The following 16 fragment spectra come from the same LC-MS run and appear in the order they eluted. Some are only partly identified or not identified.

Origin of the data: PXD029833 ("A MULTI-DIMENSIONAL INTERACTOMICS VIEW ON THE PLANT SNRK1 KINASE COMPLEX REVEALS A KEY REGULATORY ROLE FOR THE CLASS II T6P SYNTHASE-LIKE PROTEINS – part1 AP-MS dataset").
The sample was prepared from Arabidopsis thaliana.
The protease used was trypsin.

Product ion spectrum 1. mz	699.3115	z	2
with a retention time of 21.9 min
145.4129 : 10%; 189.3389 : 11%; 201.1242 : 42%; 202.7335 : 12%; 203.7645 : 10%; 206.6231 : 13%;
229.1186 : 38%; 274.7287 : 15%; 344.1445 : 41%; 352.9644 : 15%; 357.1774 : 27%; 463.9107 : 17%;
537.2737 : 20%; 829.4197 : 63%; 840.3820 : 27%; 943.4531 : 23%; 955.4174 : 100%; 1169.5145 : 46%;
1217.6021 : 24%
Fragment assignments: 537.2737 -> y(5), 840.3820 -> y(8) +SSE, 955.4174 -> y(9) +D, 1169.5145 -> y(11) +DV, 229.1186 -> b(2) +VE, 344.1445 -> b(3) +D, 201.1242 -> a(2)
Peptide call: VEDVDSSEGSAFR 90%
Mods: none | Elemental formula: C57H88N16O25 | Precursor error: -1.6 ppm | Backbone bonds with an ion: 5 of 12 | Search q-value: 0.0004 | Residues the ladder does not order: V1-E2, S6-E8, G9-R13

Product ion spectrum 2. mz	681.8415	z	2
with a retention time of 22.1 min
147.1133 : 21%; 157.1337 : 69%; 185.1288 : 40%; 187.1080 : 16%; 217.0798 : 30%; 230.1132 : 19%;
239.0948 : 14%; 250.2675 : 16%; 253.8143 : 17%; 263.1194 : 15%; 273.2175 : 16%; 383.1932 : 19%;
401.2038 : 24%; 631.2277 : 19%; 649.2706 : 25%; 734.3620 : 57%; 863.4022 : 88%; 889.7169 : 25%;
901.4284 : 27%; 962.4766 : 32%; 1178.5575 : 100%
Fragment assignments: 147.1133 -> y(1) +K, 734.3620 -> y(7), 962.4766 -> y(9) +VE, 1178.5575 -> y(11) +SE, 185.1288 -> b(2) +AI, 401.2038 -> b(4) +SE, 383.1932 -> b(4)-H2O, 157.1337 -> a(2), 230.1132 -> internal TQ
Peptide call: AISEVEDAATQTK 90%
Mods: none | Elemental formula: C56H95N15O24 | Precursor error: +0.7 ppm | Backbone bonds with an ion: 4 of 12 | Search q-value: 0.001 | Residues the ladder does not order: A1-I2, S3-E4, V5-E6, D7-T12

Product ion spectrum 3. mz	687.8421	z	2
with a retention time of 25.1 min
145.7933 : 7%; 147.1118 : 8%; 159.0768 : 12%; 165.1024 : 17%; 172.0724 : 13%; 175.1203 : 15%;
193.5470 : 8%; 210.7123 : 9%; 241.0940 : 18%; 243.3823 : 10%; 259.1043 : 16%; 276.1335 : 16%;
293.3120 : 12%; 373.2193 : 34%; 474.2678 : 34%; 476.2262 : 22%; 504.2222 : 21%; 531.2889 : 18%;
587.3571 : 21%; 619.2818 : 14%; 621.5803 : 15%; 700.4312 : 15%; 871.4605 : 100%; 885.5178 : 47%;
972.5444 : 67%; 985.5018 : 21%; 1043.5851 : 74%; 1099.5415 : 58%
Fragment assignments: 175.1203 -> y(1) +R, 531.2889 -> y(4) +DLQ, 871.4605 -> y(8), 985.5018 -> y(9) +N, 1099.5415 -> y(10) +N, 276.1335 -> b(2) +FQ, 504.2222 -> b(4) +NN, 259.1043 -> b(2)-NH3, 476.2262 -> a(4)
Peptide call: FQNNPSGVDLQR 90%
Mods: none | Elemental formula: C58H91N19O20 | Precursor error: +0.6 ppm | Backbone bonds with an ion: 5 of 11 | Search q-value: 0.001 | Residues the ladder does not order: F1-Q2, P5-V8, D9-Q11
Further peaks fit a co-eluting peptide: GNSAASGQLLTPTR/2 at m/z 686.86, with 172.0724 -> b(2), 373.2193 -> y(3), 474.2678 -> y(4), 700.4312 -> y(6), 885.5178 -> y(8), 972.5444 -> y(9), 1043.5851 -> y(10)

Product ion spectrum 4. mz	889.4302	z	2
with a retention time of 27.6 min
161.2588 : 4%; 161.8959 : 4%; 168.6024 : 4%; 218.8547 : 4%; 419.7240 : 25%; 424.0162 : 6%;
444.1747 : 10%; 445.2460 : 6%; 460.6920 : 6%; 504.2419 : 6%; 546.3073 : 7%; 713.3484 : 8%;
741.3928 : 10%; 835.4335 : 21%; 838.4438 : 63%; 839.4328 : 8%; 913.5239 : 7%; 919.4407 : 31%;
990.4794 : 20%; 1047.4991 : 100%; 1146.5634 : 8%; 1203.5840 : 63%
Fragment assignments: 445.2460 -> y(4), 546.3073 -> y(5) +T, 919.4407 -> y(9), 990.4794 -> y(10) +A, 1047.4991 -> y(11) +G, 1146.5634 -> y(12) +V, 1203.5840 -> y(13) +G, 444.1747 -> b(5)-H2O, 713.3484 -> b(8)-H2O
Peptide call: SETSGLGVGAGGQMTAAQR 90%
Mods: none | Elemental formula: C70H120N24O28S | Precursor error: +1.9 ppm | Backbone bonds with an ion: 7 of 18 | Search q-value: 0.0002 | Residues the ladder does not order: S1-L6, G11-M14, A16-R19

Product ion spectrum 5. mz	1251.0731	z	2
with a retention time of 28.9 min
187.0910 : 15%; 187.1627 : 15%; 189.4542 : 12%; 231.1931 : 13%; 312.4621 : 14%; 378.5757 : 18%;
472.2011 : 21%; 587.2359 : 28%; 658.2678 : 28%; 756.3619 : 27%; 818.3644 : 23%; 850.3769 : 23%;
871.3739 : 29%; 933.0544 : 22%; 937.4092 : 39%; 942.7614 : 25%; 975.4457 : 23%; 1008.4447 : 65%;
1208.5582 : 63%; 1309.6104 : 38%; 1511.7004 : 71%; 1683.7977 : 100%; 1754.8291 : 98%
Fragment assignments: 850.3769 -> y(8), 937.4092 -> y(9) +S, 1008.4447 -> y(10) +A, 1208.5582 -> y(12) +TV, 1309.6104 -> y(13) +T, 1511.7004 -> y(15) +TT, 756.3619 -> y(15)(2+), 1683.7977 -> y(17) +AT, 1754.8291 -> y(18) +A, 818.3644 -> b(9), 472.2011 -> b(5)-H2O, 587.2359 -> b(6)-H2O, 658.2678 -> b(7)-H2O, 871.3739 -> b(10)-H2O
Peptide call: SETTADAAAATTTTTVASGSSDEDLK 90%
Mods: none | Elemental formula: C99H165N27O48 | Precursor error: +0.6 ppm | Backbone bonds with an ion: 8 of 25 | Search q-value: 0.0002 | Protein match: SKP1-like protein 1B (SKP1B, Q9FHW7) | Residues the ladder does not order: S1-A8, A10-T11, T15-V16, G19-K26

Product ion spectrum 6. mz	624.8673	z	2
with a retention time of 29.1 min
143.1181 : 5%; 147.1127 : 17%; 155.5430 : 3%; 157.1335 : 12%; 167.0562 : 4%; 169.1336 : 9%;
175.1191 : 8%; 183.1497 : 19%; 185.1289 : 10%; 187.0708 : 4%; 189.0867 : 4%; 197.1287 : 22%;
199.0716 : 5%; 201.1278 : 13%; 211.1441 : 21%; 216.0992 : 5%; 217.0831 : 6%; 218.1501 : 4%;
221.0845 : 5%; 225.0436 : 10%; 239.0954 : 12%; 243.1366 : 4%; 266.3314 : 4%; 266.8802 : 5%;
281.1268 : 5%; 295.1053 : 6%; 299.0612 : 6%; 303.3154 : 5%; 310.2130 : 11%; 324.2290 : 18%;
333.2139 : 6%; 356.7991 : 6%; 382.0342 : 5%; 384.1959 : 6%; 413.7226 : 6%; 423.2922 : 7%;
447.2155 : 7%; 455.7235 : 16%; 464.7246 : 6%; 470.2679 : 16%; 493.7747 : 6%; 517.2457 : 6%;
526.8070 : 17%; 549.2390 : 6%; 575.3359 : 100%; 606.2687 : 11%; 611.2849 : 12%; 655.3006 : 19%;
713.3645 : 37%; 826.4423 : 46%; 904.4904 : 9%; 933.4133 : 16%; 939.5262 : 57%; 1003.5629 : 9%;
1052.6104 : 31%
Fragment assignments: 147.1127 -> y(1) +K, 333.2139 -> y(3) +SV, 713.3645 -> y(6) +HNE, 826.4423 -> y(7) +L, 413.7226 -> y(7)(2+), 939.5262 -> y(8) +I, 470.2679 -> y(8)(2+), 1052.6104 -> y(9) +I, 526.8070 -> y(9)(2+), 575.3359 -> y(10)(2+) +P, 197.1287 -> b(2) +VP, 310.2130 -> b(3) +I, 423.2922 -> b(4) +I, 1003.5629 -> b(9), 493.7747 -> b(9)-NH3(2+), 169.1336 -> a(2), 183.1497 -> internal PI-CO, 189.0867 -> internal ES-CO, 199.0716 -> internal ES-H2O, 211.1441 -> internal PI, 217.0831 -> internal ES, 324.2290 -> internal PII
Peptide call: VPIILHNESVK 99%
Mods: none | Elemental formula: C57H97N15O16 | Precursor error: -3.0 ppm | Backbone bonds with an ion: 8 of 10 | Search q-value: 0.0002 | Protein match: 2,3-bisphosphoglycerate-dependent phosphoglycerate mutase 2 (gpmA2, F4I8M8) | Residues the ladder does not order: H6-E8

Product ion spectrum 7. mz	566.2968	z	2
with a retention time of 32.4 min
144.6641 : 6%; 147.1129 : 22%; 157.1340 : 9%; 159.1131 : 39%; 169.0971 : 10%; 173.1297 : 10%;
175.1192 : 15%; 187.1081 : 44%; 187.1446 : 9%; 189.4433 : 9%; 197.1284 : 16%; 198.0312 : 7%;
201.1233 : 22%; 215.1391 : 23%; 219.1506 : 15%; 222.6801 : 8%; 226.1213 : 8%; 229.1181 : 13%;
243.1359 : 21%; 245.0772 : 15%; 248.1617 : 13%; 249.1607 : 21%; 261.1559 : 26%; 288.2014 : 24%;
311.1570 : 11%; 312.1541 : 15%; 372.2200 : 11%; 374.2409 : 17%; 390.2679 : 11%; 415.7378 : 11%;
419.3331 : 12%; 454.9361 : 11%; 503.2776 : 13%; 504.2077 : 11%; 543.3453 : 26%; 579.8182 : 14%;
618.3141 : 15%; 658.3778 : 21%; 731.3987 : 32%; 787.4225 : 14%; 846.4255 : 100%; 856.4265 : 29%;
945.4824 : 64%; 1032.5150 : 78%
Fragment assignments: 147.1129 -> y(1) +K, 261.1559 -> y(2) +N, 374.2409 -> y(3) +L, 503.2776 -> y(4) +E, 618.3141 -> y(5) +D, 731.3987 -> y(6) +L, 846.4255 -> y(7) +D, 945.4824 -> y(8) +V, 1032.5150 -> y(9) +S, 187.1081 -> b(2) +VS, 169.0971 -> b(2)-H2O, 159.1131 -> a(2), 201.1233 -> internal DL-CO, 215.1391 -> internal EL-CO, 229.1181 -> internal DL, 243.1359 -> internal EL, 245.0772 -> internal DE
Peptide call: VSVDLDELNK 99%
Mods: none | Elemental formula: C48H82N12O19 | Precursor error: -2.5 ppm | Backbone bonds with an ion: 9 of 9 | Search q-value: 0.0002 | Residues the ladder does not order: none

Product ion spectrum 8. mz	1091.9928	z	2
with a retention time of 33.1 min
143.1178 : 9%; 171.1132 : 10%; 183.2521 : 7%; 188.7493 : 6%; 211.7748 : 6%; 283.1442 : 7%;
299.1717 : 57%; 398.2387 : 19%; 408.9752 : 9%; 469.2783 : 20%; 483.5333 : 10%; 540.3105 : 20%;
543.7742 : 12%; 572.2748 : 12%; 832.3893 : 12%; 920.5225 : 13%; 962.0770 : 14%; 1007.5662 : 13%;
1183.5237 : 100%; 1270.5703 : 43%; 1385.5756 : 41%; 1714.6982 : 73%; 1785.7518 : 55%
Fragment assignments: 572.2748 -> y(4), 1183.5237 -> y(10), 1270.5703 -> y(11) +S, 1385.5756 -> y(12) +D, 1714.6982 -> y(15) +AEE, 1785.7518 -> y(16) +A, 171.1132 -> b(2) +GL, 299.1717 -> b(3) +Q, 398.2387 -> b(4) +V, 469.2783 -> b(5) +A, 540.3105 -> b(6) +A, 143.1178 -> a(2)
Peptide call: GLQVAAEEDSPGEAQEDFYK 90%
Mods: none | Elemental formula: C94H139N23O37 | Precursor error: +0.4 ppm | Backbone bonds with an ion: 9 of 19 | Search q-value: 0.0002 | Residues the ladder does not order: G1-L2, P11-E16, D17-K20

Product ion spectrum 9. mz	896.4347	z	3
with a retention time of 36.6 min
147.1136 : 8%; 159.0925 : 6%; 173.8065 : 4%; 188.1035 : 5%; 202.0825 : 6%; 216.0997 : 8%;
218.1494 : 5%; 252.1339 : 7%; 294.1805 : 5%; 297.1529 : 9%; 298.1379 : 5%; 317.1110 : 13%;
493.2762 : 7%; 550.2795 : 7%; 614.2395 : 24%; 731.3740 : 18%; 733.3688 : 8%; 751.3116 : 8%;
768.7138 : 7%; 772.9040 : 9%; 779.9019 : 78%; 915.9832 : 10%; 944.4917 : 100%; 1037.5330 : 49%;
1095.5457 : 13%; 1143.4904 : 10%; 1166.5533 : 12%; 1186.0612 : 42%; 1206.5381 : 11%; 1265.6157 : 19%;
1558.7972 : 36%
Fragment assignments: 147.1136 -> y(1) +K, 1037.5330 -> y(8), 1166.5533 -> y(9) +E, 1265.6157 -> y(10) +V, 731.3740 -> y(12)(2+) +PV, 1558.7972 -> y(13) +P, 779.9019 -> y(13)(2+), 915.9832 -> y(16)(2+) +GSK, 944.4917 -> y(17)(2+) +G, 298.1379 -> b(3) +(pyro)-QSV, 614.2395 -> b(6) +SND, 202.0825 -> internal SN, 294.1805 -> internal PPV, 317.1110 -> internal SND, 159.0925 -> immonium W
Peptide call: (pyro)-QSVSNDWGGSKPPVVEEDKEFLEK 90%
Mods: cyclisation to pyroglutamate on the N-terminus | Elemental formula: C119H179N29O42 | Precursor error: +2.2 ppm | Backbone bonds with an ion: 10 of 23 | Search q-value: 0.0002 | Residues the ladder does not order: Q1-V3, S4-D6, G9-K11, P13-V14, E17-E23

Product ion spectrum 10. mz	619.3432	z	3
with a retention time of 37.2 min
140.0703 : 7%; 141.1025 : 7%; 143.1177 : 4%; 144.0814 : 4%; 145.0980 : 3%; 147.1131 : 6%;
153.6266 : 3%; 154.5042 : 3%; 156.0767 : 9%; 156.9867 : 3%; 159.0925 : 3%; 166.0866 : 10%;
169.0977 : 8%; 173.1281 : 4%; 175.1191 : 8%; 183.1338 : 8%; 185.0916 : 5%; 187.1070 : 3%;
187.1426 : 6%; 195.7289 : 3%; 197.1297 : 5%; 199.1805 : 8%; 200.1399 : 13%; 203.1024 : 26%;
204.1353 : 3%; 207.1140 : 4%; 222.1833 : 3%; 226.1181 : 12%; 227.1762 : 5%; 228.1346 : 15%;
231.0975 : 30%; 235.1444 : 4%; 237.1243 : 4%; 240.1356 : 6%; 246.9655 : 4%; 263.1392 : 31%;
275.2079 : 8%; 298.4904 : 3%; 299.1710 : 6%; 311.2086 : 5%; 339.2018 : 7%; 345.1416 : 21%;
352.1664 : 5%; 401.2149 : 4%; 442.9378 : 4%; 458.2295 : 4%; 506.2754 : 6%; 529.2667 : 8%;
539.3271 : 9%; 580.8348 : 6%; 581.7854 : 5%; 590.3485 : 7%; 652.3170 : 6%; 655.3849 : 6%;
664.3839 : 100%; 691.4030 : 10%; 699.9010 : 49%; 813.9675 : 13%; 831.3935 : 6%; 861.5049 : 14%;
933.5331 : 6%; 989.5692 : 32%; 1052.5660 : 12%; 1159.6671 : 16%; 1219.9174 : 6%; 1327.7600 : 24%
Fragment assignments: 147.1131 -> y(1) +K, 275.2079 -> y(2) +K, 590.3485 -> y(5) +SLD, 691.4030 -> y(6) +T, 861.5049 -> y(8) +GL, 989.5692 -> y(10) +GA, 1159.6671 -> y(12) +GL, 1327.7600 -> y(14) +PA, 664.3839 -> y(14)(2+), 699.9010 -> y(15)(2+) +A, 231.0975 -> b(2) +TE, 345.1416 -> b(3) +N, 458.2295 -> b(4) +L, 529.2667 -> b(5) +A, 187.1070 -> y(3)-NH3(2+), 655.3849 -> y(14)-H2O(2+), 203.1024 -> a(2), 141.1025 -> internal AP-CO, 169.0977 -> internal AP, 200.1399 -> internal NL-CO, 226.1181 -> internal PAG, 228.1346 -> internal NL, 240.1356 -> internal APA, 299.1710 -> internal NLA, 339.2018 -> internal PAGL
Peptide call: TENLAPAGLGAGLTSLDKK 99%
Mods: none | Elemental formula: C80H138N22O28 | Precursor error: +1.4 ppm | Backbone bonds with an ion: 11 of 18 | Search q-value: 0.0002 | Residues the ladder does not order: T1-E2, P6-A7, G8-L9, G10-A11, G12-L13, S15-D17

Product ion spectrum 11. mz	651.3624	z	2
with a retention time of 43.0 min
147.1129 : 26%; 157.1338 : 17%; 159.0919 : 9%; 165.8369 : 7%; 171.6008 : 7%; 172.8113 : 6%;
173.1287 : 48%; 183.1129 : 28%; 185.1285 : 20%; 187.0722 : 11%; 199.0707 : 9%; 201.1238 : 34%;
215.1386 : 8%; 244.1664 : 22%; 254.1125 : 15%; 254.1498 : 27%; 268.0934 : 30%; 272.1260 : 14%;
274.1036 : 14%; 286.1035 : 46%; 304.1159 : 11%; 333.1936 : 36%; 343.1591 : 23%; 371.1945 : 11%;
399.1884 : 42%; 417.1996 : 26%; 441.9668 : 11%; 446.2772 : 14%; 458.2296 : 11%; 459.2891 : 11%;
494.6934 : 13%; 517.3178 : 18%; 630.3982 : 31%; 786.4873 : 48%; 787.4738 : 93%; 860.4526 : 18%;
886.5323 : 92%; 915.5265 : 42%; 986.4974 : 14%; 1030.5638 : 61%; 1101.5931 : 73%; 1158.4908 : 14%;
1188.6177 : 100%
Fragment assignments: 147.1129 -> y(1) +K, 333.1936 -> y(2) +W, 446.2772 -> y(3) +L, 517.3178 -> y(4) +A, 630.3982 -> y(5) +L, 786.4873 -> y(7) +GV, 915.5265 -> y(8) +E, 1030.5638 -> y(9) +D, 1101.5931 -> y(10) +A, 1188.6177 -> y(11) +S, 201.1238 -> b(2) +IS, 183.1129 -> b(2)-H2O, 254.1498 -> b(3)-H2O, 173.1287 -> a(2), 244.1664 -> a(3), 157.1338 -> internal LA-CO, 185.1285 -> internal LA, 187.0722 -> internal AD, 274.1036 -> internal SAD, 159.0919 -> immonium W
Peptide call: ISADEGVLALWK 99%
Mods: none | Elemental formula: C60H96N14O18 | Precursor error: +5.8 ppm | Backbone bonds with an ion: 10 of 11 | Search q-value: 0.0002 | Residues the ladder does not order: G6-V7

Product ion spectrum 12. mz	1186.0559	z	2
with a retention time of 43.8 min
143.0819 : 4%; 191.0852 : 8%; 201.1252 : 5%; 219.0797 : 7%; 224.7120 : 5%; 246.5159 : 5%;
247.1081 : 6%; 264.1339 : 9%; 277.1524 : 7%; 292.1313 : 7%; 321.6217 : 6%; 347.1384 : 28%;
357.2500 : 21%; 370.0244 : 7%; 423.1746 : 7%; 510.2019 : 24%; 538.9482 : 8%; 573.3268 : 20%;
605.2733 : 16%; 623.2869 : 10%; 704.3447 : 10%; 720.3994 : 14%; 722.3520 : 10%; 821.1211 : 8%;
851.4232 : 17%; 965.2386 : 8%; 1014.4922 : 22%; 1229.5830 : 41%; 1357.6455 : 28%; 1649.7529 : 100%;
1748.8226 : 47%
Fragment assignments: 357.2500 -> y(3) +PIK, 573.3268 -> y(5) +SE, 720.3994 -> y(6) +F, 1014.4922 -> y(8) +YM, 1229.5830 -> y(10) +SQ, 1357.6455 -> y(11) +Q, 1649.7529 -> y(13) +EY, 1748.8226 -> y(14) +V, 219.0797 -> b(2) +SM, 347.1384 -> b(3) +Q, 510.2019 -> b(4) +Y, 623.2869 -> b(5) +L, 722.3520 -> b(6) +V, 605.2733 -> b(5)-H2O, 704.3447 -> b(6)-H2O, 191.0852 -> a(2), 264.1339 -> internal QY-CO, 277.1524 -> internal YL, 292.1313 -> internal QY
Peptide call: SMQYLVEYQSQYMFSEPIK 99%
Mods: none | Elemental formula: C108H159N23O33S2 | Precursor error: +2.5 ppm | Backbone bonds with an ion: 11 of 18 | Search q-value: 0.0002 | Residues the ladder does not order: S1-M2, E7-Y8, S10-Q11, Y12-M13, S15-E16, P17-K19

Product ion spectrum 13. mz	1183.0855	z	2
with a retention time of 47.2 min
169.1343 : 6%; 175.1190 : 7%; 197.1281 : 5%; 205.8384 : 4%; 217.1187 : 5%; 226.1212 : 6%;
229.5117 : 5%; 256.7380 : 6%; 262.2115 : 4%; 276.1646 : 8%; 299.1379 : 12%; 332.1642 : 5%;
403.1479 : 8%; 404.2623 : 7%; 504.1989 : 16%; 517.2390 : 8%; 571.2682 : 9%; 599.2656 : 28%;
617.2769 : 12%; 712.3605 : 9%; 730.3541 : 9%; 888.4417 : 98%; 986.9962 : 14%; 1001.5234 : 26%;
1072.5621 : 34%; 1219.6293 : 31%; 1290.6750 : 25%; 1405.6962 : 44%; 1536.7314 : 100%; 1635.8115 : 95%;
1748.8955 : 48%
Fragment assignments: 175.1190 -> y(1) +R, 276.1646 -> y(2) +T, 888.4417 -> y(8), 1001.5234 -> y(9) +L, 1072.5621 -> y(10) +A, 1219.6293 -> y(11) +F, 1290.6750 -> y(12) +A, 1405.6962 -> y(13) +D, 1536.7314 -> y(14) +M, 1635.8115 -> y(15) +V, 1748.8955 -> y(16) +I, 403.1479 -> b(4), 504.1989 -> b(5) +T, 617.2769 -> b(6) +I, 730.3541 -> b(7) +I, 599.2656 -> b(6)-H2O, 712.3605 -> b(7)-H2O, 169.1343 -> internal PV-CO, 197.1281 -> internal PV
Peptide call: TEGDTIIVMDAFALPVEGTETR 99%
Mods: none | Elemental formula: C102H165N25O37S | Precursor error: +1.9 ppm | Backbone bonds with an ion: 13 of 21 | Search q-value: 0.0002 | Protein match: COP9 signalosome complex subunit 5a (CSN5A, Q8LAZ7) | Residues the ladder does not order: T1-D4, P15-E20

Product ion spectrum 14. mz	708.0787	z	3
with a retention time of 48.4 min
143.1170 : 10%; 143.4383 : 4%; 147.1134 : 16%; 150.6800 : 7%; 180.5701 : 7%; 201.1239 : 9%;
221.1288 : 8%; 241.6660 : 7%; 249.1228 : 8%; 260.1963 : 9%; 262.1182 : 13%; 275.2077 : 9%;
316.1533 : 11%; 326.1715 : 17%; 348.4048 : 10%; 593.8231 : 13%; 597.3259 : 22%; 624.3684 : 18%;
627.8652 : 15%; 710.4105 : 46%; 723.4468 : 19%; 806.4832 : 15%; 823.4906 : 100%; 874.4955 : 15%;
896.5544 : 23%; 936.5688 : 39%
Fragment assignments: 147.1134 -> y(1) +K, 260.1963 -> y(2) +L, 597.3259 -> y(5) +SSY, 710.4105 -> y(6) +L, 823.4906 -> y(7) +L, 936.5688 -> y(8) +L, 806.4832 -> y(14)(2+), 624.3684 -> b(6), 723.4468 -> b(7) +V, 593.8231 -> b(11)(2+), 143.1170 -> a(2), 201.1239 -> internal VT, 221.1288 -> internal TF-CO, 249.1228 -> internal TF, 262.1182 -> internal FN, 326.1715 -> internal PDI
Peptide call: GLKPDIVTFNTLLLSSYLK 99%
Mods: none | Elemental formula: C100H164N22O28 | Precursor error: +2.7 ppm | Backbone bonds with an ion: 9 of 18 | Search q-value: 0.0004 | Residues the ladder does not order: G1-D5, T8-T11, S15-Y17

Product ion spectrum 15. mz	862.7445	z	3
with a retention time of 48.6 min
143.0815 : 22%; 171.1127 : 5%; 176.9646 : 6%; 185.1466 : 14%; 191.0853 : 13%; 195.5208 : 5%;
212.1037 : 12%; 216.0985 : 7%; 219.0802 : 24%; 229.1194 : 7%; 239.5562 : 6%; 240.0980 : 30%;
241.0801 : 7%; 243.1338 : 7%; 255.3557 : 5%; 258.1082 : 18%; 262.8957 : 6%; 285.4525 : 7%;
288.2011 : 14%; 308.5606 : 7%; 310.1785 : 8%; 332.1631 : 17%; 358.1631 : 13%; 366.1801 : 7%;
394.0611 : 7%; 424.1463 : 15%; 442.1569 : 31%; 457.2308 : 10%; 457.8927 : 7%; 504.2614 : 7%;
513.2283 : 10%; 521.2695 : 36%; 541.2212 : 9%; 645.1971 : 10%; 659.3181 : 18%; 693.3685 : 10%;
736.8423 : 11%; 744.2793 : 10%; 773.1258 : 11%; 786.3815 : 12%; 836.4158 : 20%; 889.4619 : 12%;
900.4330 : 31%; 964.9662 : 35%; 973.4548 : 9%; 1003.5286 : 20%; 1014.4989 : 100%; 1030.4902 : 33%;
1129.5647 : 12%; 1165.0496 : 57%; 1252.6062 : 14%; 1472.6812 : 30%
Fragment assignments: 659.3181 -> y(6), 1030.4902 -> y(9) +HAY, 1129.5647 -> y(10) +V, 1472.6812 -> y(13) +DEV, 736.8423 -> y(13)(2+), 786.3815 -> y(14)(2+) +V, 900.4330 -> y(16)(2+) +EV, 964.9662 -> y(17)(2+) +E, 1014.4989 -> y(18)(2+) +V, 1165.0496 -> y(21)(2+) +SDV, 258.1082 -> b(2) +EQ, 240.0980 -> b(2)-H2O, 241.0801 -> b(2)-NH3, 442.1569 -> b(4)-H2O, 541.2212 -> b(5)-H2O, 216.0985 -> internal QS, 229.1194 -> internal VE, 457.2308 -> internal VVEE
Peptide call: EQSDVVEEVVDEVVHAYHGGFNK 90%
Mods: none | Elemental formula: C113H168N30O40 | Precursor error: +3.2 ppm | Backbone bonds with an ion: 9 of 22 | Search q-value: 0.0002 | Residues the ladder does not order: E1-Q2, S3-V5, E8-V9, D11-V13, H15-Y17, H18-K23

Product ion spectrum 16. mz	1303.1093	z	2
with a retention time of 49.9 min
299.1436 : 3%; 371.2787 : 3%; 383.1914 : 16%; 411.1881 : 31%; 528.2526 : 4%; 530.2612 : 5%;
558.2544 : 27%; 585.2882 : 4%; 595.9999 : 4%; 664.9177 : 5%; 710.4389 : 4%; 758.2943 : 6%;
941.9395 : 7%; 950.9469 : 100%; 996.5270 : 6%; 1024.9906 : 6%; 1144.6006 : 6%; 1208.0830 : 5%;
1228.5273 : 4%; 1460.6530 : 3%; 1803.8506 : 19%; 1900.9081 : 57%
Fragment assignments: 996.5270 -> y(9), 1803.8506 -> y(16), 1900.9081 -> y(17) +P, 950.9469 -> y(17)(2+), 411.1881 -> b(4), 558.2544 -> b(5) +F, 941.9395 -> y(17)-H2O(2+), 383.1914 -> a(4), 530.2612 -> a(5)
Peptide call: (pyro)-QADLFFPPDFADDFPVAMQVSHK 60%